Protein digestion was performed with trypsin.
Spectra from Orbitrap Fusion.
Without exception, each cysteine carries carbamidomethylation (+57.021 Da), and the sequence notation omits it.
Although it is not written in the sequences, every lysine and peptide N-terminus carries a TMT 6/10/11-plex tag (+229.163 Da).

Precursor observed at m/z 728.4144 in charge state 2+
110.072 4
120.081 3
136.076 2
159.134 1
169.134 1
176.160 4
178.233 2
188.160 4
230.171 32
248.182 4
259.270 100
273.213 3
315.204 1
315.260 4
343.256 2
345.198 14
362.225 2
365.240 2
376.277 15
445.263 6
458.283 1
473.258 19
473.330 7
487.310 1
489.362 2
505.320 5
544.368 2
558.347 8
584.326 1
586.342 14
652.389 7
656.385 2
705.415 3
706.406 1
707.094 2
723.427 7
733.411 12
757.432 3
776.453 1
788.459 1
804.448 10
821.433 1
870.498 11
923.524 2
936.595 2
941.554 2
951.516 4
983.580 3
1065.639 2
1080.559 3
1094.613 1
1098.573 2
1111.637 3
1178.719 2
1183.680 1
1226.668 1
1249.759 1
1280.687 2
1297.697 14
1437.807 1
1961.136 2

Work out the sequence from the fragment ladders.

Precursor m/z 728.4144, charge 2+, neutral mass 1454.814 Da.

y ladder as read from the C-terminus, with water plus a proton (19.018) as the base:
y1 376.277: +357.259 = K(+229.16)
y2 505.320: +129.043 = E
y3 652.389: +147.069 = F
y4 723.427: +71.038 = A
y5 870.498: +147.071 = F
y6 983.580: +113.082 = L/I
y7 1111.637: +128.057 = Q
Delta mass, final y ion to intact peptide (MH+): 344.18 = D with the terminal +229.16

b ladder as read from the N-terminus, with a proton (1.007) as the base:
b1 345.198: +344.191 = D with the terminal +229.16
b2 473.258: +128.060 = Q
b3 586.342: +113.084 = L/I
b4 733.411: +147.069 = F
b5 804.448: +71.037 = A
b6 951.516: +147.068 = F
b7 1080.559: +129.043 = E
From the last b ion to the whole peptide (MH+ - H2O): 357.25 = K(+229.16)

Assigned peptide DQIFAFEK, theoretical mass 1454.818 Da. These steps cannot tell L from I.

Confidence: 0.99
Peak annotations: immonium F = 120.081; intact tag = 230.171; b1 = 345.198; y1 = 376.277; a2 = 445.263; b2 = 473.258; y2-H2O = 487.310; y2 = 505.320; a3 = 558.347; b3 = 586.342; y3 = 652.389; y4-H2O = 705.415; y4-NH3 = 706.406; y4 = 723.427; b4 = 733.411; a5 = 776.453; b5 = 804.448; y5 = 870.498; a6 = 923.524; b6 = 951.516; y6 = 983.580; b7 = 1080.559; y7-NH3 = 1094.613; y7 = 1111.637